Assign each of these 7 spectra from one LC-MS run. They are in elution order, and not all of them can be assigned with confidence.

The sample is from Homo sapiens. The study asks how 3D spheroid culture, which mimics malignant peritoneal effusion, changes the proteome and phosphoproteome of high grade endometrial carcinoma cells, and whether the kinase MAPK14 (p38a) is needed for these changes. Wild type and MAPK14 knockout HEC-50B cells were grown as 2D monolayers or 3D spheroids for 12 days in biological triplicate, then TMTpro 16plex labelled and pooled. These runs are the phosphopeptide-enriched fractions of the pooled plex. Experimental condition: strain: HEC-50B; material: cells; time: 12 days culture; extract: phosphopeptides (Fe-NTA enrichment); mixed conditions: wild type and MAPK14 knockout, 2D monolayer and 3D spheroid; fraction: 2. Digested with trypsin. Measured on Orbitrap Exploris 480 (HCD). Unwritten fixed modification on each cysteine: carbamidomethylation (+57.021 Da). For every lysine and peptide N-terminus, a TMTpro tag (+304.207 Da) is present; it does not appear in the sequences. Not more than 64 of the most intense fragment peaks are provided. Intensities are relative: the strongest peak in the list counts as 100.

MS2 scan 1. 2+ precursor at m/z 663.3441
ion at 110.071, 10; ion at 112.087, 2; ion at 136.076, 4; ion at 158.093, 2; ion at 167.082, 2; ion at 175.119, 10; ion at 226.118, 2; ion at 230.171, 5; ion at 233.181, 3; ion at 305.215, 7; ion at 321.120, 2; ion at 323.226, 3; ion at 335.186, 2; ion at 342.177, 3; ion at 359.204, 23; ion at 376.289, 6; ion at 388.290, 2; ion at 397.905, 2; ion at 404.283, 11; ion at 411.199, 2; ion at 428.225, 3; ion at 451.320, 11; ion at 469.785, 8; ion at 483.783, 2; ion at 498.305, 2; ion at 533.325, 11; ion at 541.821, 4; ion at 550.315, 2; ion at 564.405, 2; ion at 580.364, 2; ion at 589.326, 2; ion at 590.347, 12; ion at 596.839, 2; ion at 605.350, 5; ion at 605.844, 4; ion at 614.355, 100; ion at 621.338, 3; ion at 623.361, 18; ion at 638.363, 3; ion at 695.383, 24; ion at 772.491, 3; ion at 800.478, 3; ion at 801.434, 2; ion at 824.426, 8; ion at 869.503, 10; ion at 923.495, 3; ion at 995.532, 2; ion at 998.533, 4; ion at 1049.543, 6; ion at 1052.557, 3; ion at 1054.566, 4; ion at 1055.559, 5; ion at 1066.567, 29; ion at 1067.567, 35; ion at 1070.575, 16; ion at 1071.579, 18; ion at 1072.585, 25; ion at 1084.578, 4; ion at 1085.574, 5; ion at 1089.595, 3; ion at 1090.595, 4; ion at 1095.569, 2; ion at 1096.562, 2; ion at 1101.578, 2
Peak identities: 175.119 = y1 +R; 359.204 = y3 +PS; 404.283 = b1 +V; 533.325 = b2 +E; 590.347 = b3 +G; 800.478 = b5 +PL; 158.093 = y1-NH3; 342.177 = y3-NH3; 428.225 = y4-H3PO4; 638.363 = y6-H3PO4; 695.383 = y7-H3PO4; 824.426 = y8-H3PO4; 869.503 = b6-H3PO4; 376.289 = a1; 772.491 = a5; 614.355 = parent-H3PO4(2+); 112.087 = imm. R-NH3; 305.215 = whole tag
Sequence: VEGPLS[Phospho]PSR (almost certain)
Formula: C48[13C]7H94N13[15N]2O20P | Cleavages seen: 6 of 8 | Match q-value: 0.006

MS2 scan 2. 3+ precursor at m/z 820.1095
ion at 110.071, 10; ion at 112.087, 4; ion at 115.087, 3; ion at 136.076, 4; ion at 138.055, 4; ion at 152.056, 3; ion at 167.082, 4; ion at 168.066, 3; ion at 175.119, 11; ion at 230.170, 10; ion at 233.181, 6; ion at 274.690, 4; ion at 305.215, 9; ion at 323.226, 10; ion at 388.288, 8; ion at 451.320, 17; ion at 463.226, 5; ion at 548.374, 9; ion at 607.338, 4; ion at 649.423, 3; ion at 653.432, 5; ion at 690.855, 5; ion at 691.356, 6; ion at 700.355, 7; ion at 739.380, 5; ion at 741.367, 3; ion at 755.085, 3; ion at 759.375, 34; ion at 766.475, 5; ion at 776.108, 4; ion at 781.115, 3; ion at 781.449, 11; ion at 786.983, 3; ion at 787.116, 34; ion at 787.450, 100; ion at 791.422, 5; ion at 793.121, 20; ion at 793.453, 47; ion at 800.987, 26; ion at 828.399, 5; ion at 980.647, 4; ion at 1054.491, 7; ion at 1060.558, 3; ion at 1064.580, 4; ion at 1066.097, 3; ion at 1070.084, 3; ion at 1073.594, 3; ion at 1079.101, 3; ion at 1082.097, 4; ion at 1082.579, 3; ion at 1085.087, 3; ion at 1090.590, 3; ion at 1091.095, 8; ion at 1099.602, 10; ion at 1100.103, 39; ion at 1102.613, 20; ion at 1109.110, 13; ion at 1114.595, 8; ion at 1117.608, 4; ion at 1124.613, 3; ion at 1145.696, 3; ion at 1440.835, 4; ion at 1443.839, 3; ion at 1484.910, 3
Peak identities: 175.119 = y1 +R; 463.226 = y5; 759.375 = y8 +PAQ; 653.432 = b6(2+); 766.475 = b8(2+) +PE; 1070.084 = b14(2+); 741.367 = y8-H2O; 828.399 = y9-H3PO4; 1054.491 = y11-H3PO4; 690.855 = y14-H3PO4(2+); 800.987 = b9-H3PO4(2+); 787.116 = parent-H3PO4(3+); 112.087 = imm. R-NH3; 305.215 = whole tag; 691.356 = y14-H3PO4(2+)+i; 787.450 = parent-H3PO4(3+)+i
Sequence: KLEGIRPES[Phospho]PAQGSGSR with an M+1 precursor (highly likely)
Formula: C89[13C]14H176N27[15N]4O35P | Cleavages seen: 6 of 16 | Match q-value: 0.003

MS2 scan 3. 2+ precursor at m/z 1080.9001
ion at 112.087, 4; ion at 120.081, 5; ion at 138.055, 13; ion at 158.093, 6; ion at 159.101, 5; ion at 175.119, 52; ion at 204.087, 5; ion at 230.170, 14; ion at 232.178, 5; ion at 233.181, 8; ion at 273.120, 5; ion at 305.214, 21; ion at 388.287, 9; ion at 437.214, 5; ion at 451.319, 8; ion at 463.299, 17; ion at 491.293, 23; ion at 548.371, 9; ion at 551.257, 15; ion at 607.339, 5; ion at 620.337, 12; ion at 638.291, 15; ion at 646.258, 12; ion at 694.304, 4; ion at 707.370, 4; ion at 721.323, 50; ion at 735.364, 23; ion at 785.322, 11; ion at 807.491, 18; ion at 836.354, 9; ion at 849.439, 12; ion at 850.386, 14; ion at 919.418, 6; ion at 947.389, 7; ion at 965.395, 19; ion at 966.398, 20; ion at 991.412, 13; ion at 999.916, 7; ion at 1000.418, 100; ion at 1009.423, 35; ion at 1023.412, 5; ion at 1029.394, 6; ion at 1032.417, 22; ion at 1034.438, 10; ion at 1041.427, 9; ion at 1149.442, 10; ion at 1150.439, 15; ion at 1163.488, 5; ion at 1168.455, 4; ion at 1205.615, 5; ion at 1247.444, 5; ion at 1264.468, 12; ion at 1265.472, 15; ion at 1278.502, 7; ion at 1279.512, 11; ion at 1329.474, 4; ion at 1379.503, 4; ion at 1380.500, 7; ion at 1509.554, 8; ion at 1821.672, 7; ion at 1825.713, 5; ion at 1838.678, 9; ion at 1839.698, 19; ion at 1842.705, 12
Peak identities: 175.119 = y1 +R; 437.214 = y3 +FD; 551.257 = y4 +N; 638.291 = y5 +S; 785.322 = y6 +M[Oxidation]; 1029.394 = y8 +ED; 491.293 = b1 +W; 620.337 = b2 +E; 735.364 = b3 +D; 850.386 = b4 +D; 158.093 = y1-NH3; 273.120 = y2-NH3; 721.323 = y6-CH4SO; 836.354 = y7-CH4SO; 965.395 = y8-CH4SO; 919.418 = b5-H3PO4; 1034.438 = b6-H3PO4; 1163.488 = b7-H3PO4; 1278.502 = b8-H3PO4; 463.299 = a1; 707.370 = a3; 112.087 = imm. R-NH3; 120.081 = imm. F; 305.214 = whole tag; 966.398 = y8-CH4SO+i; 1279.512 = b8-H3PO4+i
Sequence: WEDDS[Phospho]DEDM[Oxidation]SNFDR (almost certain)
Formula: C79[13C]7H123N20[15N]2O39PS | Cleavages seen: 10 of 13 | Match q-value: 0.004

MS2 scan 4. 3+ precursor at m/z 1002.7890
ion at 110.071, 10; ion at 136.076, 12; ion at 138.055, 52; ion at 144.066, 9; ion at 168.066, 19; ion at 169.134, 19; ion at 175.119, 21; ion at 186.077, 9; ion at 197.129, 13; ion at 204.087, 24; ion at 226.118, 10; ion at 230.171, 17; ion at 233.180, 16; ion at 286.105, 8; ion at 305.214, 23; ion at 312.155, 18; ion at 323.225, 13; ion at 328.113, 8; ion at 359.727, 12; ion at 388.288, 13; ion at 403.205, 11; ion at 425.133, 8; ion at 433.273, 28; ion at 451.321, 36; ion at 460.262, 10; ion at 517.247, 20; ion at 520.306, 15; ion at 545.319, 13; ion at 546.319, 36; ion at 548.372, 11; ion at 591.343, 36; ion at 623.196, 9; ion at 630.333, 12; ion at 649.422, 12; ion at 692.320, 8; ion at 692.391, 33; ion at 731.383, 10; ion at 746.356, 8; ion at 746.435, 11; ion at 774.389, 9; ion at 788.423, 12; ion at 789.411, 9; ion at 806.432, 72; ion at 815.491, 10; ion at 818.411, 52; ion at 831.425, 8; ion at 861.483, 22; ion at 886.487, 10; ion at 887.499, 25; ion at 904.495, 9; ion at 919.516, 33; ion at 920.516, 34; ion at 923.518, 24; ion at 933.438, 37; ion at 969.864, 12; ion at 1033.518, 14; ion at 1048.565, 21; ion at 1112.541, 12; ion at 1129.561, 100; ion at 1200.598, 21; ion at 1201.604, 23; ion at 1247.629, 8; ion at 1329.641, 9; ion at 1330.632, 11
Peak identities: 175.119 = y1 +R; 403.205 = y3 +NN; 517.247 = y4 +N; 630.333 = y5 +L; 731.383 = y6 +T; 818.411 = y7 +S; 933.438 = y8 +D; 1129.561 = y10 +PV; 1200.598 = y11 +A; 1329.641 = y12 +E; 433.273 = b1 +Q; 520.306 = b2 +S; 591.343 = b3 +A; 692.391 = b4 +T; 806.432 = b5 +N; 919.516 = b6 +L; 1048.565 = b7 +E; 1112.541 = y10-NH3; 788.423 = b5-H2O; 789.411 = b5-NH3; 169.134 = int(PV-CO); 197.129 = int(PV); 312.155 = int(PVD); 305.214 = whole tag; 920.516 = b6+i; 1201.604 = y11+i
Sequence: QSATNLESEEDS[Phospho]EAPVDSTLNNNR with an M+2 precursor (about even) / QSATNLES[Phospho]EEDSEAPVDSTLNNNR with an M+2 precursor (about even)

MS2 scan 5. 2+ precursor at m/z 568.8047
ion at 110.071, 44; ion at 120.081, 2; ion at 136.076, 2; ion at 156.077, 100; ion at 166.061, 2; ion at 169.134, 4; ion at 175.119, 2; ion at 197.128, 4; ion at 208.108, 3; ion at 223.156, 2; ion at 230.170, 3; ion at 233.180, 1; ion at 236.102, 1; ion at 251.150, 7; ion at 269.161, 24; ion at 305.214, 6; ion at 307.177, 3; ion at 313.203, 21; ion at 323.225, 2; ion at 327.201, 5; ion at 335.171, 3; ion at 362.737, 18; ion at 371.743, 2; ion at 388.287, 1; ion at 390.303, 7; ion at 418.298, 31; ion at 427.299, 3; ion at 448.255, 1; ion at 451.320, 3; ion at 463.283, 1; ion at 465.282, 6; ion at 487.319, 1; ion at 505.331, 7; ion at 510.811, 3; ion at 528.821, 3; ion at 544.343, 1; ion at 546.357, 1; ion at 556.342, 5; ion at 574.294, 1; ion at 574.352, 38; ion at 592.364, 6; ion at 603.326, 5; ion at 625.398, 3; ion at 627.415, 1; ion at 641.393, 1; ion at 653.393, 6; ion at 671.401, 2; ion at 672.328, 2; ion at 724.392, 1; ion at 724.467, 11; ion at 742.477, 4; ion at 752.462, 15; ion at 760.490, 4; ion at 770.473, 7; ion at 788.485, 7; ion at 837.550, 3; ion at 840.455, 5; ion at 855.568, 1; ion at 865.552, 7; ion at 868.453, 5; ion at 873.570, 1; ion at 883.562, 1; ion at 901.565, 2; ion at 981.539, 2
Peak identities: 156.077 = y1 +H; 269.161 = y2 +L; 465.282 = y4 +PV; 418.298 = b1 +L; 505.331 = b2 +S; 672.328 = b3 +S[Phospho]; 868.453 = b5 +PV; 981.539 = b6 +L; 251.150 = y2-H2O; 487.319 = b2-H2O; 574.352 = b3-H3PO4; 671.401 = b4-H3PO4; 770.473 = b5-H3PO4; 883.562 = b6-H3PO4; 390.303 = a1; 840.455 = a5; 169.134 = int(PV-CO); 197.128 = int(PV); 110.071 = imm. H; 305.214 = whole tag
Sequence: LSS[Phospho]PVLH (almost certain)
Formula: C42[13C]7H83N10[15N]2O16P | Cleavages seen: 5 of 6 | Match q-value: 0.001

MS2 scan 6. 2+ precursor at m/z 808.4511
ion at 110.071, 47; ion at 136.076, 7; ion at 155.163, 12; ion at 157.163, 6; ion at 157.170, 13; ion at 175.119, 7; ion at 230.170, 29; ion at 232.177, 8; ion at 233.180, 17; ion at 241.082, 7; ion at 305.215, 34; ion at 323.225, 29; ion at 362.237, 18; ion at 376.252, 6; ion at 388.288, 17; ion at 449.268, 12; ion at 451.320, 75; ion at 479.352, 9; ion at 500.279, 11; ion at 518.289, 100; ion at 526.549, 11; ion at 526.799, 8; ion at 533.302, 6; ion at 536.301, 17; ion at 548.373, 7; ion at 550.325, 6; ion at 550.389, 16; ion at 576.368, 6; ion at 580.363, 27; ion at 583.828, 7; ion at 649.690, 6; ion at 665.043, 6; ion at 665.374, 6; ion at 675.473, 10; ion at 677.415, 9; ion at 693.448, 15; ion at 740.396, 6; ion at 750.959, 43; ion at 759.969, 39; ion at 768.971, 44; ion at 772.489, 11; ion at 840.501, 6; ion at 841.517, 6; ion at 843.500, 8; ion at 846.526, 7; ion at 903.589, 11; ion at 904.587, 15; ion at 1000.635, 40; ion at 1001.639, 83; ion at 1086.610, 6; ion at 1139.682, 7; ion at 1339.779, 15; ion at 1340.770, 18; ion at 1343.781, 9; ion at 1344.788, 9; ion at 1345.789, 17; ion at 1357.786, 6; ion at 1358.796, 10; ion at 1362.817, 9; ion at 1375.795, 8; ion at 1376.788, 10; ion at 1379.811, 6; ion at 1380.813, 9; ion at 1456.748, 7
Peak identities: 451.320 = y1 +K; 580.363 = y2 +E; 693.448 = y3 +L; 903.589 = y5 +PL; 1000.635 = y6 +P; 362.237 = b1 +G; 449.268 = b2 +S; 518.289 = b3-H3PO4; 550.325 = int(PPLLE); 305.215 = whole tag
Sequence: GSS[Phospho]PPLLEK (almost certain)
Formula: C57[13C]14H121N12[15N]4O23P | Cleavages seen: 7 of 8 | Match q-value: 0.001

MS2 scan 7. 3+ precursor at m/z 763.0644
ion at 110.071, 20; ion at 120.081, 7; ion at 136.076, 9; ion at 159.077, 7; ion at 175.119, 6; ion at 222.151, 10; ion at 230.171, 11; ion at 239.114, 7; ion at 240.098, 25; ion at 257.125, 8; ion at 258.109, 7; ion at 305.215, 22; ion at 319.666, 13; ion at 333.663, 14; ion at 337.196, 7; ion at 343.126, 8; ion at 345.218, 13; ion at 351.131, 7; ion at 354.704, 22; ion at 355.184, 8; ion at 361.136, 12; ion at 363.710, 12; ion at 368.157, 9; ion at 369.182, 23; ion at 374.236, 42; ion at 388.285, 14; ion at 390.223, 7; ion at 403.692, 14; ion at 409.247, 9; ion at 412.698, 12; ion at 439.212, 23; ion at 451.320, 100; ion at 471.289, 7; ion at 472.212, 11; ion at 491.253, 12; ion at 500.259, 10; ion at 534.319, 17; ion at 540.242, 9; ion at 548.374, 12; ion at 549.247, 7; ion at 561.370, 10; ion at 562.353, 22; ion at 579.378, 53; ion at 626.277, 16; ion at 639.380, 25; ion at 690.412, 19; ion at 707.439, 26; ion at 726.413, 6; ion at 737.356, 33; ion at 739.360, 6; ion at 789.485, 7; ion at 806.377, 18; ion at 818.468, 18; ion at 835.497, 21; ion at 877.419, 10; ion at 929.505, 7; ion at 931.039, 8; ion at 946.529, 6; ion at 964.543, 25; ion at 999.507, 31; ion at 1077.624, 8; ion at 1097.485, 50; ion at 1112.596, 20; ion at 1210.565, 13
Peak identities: 451.320 = y1 +K; 579.378 = y2 +Q; 707.439 = y3 +Q; 835.497 = y4 +Q; 964.543 = y5 +E; 1077.624 = y6 +I; 472.212 = b1 +S[Phospho]; 737.356 = b4 +PPA; 1097.485 = b8; 1210.565 = b9 +L; 561.370 = y2-H2O; 562.353 = y2-NH3; 690.412 = y3-NH3; 818.468 = y4-NH3; 946.529 = y5-H2O; 471.289 = b2-H3PO4; 639.380 = b4-H3PO4; 726.413 = b5-H3PO4; 806.377 = b5-H2O; 877.419 = b6-H2O; 999.507 = b8-H3PO4; 1112.596 = b9-H3PO4; 159.077 = int(AS); 240.098 = int(EQ-H2O); 257.125 = int(QQ); 258.109 = int(EQ); 361.136 = int(SASD); 305.215 = whole tag
Sequence: S[Phospho]PPASASDLIEQQQK (almost certain)
Formula: C83[13C]14H162N21[15N]4O35P | Cleavages seen: 9 of 14 | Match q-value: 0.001